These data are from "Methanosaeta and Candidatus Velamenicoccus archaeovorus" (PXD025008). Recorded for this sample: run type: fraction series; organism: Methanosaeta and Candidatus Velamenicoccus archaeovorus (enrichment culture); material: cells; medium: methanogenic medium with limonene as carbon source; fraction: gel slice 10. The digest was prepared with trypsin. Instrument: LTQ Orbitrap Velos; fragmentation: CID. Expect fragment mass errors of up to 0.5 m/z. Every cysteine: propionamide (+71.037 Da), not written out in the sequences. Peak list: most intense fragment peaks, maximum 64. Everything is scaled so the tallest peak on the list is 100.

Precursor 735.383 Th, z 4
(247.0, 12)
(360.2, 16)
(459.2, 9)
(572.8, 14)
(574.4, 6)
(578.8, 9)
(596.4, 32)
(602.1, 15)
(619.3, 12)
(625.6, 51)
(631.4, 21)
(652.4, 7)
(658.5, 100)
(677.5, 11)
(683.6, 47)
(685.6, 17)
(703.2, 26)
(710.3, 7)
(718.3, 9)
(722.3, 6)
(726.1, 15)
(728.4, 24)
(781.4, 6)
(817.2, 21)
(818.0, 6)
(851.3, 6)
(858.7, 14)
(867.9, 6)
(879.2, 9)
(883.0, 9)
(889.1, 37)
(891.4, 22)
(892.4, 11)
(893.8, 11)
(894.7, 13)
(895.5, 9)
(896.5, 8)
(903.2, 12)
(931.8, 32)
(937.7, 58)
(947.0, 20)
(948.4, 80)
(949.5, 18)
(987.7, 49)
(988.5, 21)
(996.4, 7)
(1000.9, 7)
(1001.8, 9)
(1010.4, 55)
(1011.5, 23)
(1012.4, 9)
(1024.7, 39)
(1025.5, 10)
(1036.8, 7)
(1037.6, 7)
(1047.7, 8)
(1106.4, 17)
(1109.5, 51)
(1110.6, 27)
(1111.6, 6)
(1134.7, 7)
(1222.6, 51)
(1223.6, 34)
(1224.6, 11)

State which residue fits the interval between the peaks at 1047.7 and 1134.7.
The gap is 87.0, which matches serine (S), residue mass 87.0.

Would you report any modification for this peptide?
Modifications to report: none.

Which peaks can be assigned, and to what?
631.4: y5, 728.4: y6, 891.4: y7, 948.4: y8, 1047.7: y9, 1134.7: y10, 602.1: b12++, 781.4: b15++, 817.2: b16++, 867.9: b17++, 578.8: b17+++, 903.2: b18++, 996.4: b20++, 1024.7: b21++, 683.6: b21+++, 1106.4: b22++, 851.3: b25+++, 889.1: b26+++, 710.3: y6-H2O, 858.7: b17-H2O++, 937.7: y27+++ or b19-H2O++, 892.4: y7 isotope, 949.5: y8 isotope

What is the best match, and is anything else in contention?
KPMPDIAAAHGIPYVATASVGYPQDIQK, 0.99

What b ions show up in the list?
b12, b15, b16, b17, b18, b20, b21, b22, b25 and b26.

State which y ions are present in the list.
y5, y6, y7, y8, y9 and y10.